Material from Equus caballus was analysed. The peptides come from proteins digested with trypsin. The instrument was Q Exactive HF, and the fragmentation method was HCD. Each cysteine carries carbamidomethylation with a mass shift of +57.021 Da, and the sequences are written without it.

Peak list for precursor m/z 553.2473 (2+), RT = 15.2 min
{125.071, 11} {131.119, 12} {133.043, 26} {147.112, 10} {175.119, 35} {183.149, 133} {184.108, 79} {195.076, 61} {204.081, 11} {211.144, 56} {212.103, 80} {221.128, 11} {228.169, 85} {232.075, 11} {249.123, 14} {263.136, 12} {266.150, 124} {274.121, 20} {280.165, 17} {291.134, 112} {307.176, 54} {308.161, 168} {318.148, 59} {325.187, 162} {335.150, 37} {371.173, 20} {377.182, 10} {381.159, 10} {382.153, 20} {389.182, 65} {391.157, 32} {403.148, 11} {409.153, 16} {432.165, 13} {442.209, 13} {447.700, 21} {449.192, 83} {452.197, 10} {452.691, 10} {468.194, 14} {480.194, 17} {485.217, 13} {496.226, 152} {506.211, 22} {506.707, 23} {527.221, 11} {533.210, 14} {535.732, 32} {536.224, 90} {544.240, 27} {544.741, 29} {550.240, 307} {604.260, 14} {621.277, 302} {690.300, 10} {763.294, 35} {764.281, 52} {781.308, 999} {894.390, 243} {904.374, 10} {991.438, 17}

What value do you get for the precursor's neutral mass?
(m/z − 1.00728) × 2 = 1104.480 Da.

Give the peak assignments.
133.043 imm C(cam) | 175.119 y(1) | 183.149 internal PI-CO | 184.108 a(2) | 195.076 b(2)-NH3 | 204.081 internal CA-CO | 211.144 internal PI | 212.103 b(2) | 232.075 internal CA | 274.121 internal IC | 307.176 b(3)-H2O | 308.161 b(3)-NH3 | 325.187 b(3) | 335.150 y(2) | 371.173 internal PIC | 382.153 y(6)-H2O 2+ | 391.157 y(6) 2+ | 432.165 y(3)-NH3 | 442.209 internal PICA | 447.700 y(7) 2+ | 449.192 y(3) | 468.194 b(4)-NH3 | 485.217 b(4) | 496.226 y(8) 2+ | 533.210 y(4)-NH3 | 544.240 prec-H2O 2+ | 544.741 prec-H2O 2+ M+1 | 550.240 y(4) | 621.277 y(5) | 763.294 y(6)-H2O | 764.281 y(6)-NH3 | 781.308 y(6) | 894.390 y(7) | 991.438 y(8)

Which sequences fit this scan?
NPICATNCR (almost certain)

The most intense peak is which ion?
That's y(6) at m/z 781.308, in other words the last 6 residues (CATNCR), charge 1+.

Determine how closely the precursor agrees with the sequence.
We calculate m/z 553.2475, so the error is -0.4 ppm.